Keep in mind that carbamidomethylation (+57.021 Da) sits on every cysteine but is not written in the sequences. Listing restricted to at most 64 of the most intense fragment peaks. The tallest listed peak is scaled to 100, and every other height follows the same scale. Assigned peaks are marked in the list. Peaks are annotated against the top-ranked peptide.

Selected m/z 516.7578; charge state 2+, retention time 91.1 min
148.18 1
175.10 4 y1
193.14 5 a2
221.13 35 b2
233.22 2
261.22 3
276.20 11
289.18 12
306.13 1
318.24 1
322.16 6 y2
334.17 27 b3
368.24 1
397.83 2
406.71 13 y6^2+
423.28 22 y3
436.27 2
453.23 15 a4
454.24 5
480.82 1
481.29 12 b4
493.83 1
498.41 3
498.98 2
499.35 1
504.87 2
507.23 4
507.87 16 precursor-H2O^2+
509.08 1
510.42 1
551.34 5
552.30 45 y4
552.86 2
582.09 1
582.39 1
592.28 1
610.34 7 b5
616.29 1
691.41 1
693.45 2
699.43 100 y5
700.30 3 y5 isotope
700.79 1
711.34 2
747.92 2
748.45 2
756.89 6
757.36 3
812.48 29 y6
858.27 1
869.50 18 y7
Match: YGLFETFR (0.99)
Mods: none; Chemical formula: C50H69N11O13; Theoretical neutral mass: 1031.5076 Da; Precursor mass error: -6.4 ppm; Protein match: Mitochondrial 2-oxoglutarate/malate carrier protein (AB1Y20_005852, A0AB34J449); Residues: 89-96; Organism: Prymnesium parvum; Observed mass: 1031.501 Da; Stretches of unproven order: none

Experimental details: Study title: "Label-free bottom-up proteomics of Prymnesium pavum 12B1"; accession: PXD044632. Organism: Prymnesium parvum. Bottom-up label-free proteomics of the haptophyte alga Prymnesium parvum strain 12B1, aimed at finding tryptic peptides that confirm expression of the putative giant PKZILLA polyketide synthase proteins. One cell pellet was digested and injected three times as technical replicates. The sample: strain: 12B1; material: lyophilized cell pellet; extract: tryptic peptides (urea/SDS lysate). Peptides were generated by digestion with trypsin. Run on Orbitrap Fusion, fragmented with CID. Fragments were measured at unit resolution, so match them within 0.5 m/z.